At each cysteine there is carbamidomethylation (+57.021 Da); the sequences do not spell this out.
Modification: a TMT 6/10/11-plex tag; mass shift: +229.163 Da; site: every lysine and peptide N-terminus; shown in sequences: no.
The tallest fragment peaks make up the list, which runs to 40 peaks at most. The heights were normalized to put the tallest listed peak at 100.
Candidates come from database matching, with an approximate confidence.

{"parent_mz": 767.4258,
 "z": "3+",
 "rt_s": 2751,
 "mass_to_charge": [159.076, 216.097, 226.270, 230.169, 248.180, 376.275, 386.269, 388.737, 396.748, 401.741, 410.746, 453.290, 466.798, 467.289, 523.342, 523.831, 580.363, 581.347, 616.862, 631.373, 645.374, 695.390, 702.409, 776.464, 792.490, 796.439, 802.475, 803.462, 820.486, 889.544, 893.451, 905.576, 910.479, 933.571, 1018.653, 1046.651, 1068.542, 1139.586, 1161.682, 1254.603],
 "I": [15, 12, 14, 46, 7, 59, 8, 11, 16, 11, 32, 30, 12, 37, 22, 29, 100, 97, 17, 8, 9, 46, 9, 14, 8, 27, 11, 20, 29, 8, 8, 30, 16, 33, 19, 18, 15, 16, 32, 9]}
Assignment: RVYATILN[Deamidated]AGTNTDGFK - very high, 99%
Monoisotopic mass: 2299.2578 Da | Precursor error: -1.0 ppm | Matched intensity: 88% | Bond coverage: 13 of 16 | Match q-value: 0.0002 | Protein match: Fatty acid synthase (FASN, P49327) | Species: Homo sapiens | Residues the ladder does not order: V2-T5
Ion assignments:
y3 580.363
b8^2+ 581.347
y1 376.275
whole tag 230.169
y4 695.390
b6^2+ 467.289
b6 933.571
b8 1161.682
b5^2+ 410.746
a6 905.576
b5 820.486
b7^2+ 523.831
y5 796.439
y2 523.342
b5-17 803.462
a7 1018.653
b7 1046.651
b9^2+ 616.862
y6 910.479
y9 1139.586
int GT 159.076
y8 1068.542
int TN 216.097
b5-18^2+ 401.741
b5-18 802.475
y10 1254.603
b10^2+ 645.374
b4-17 702.409
a5 792.490
y6-17 893.451
b3-17 631.373
b1 386.269

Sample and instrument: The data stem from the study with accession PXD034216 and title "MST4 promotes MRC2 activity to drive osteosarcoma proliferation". Species: Homo sapiens. Recorded for this sample: strain: SaOS-2; material: osteosarcoma cells; tmt mix: MST4 overexpression and empty vector control, three replicates each. Cleavage enzyme: trypsin. Fragmentation: HCD; instrument: Orbitrap Fusion.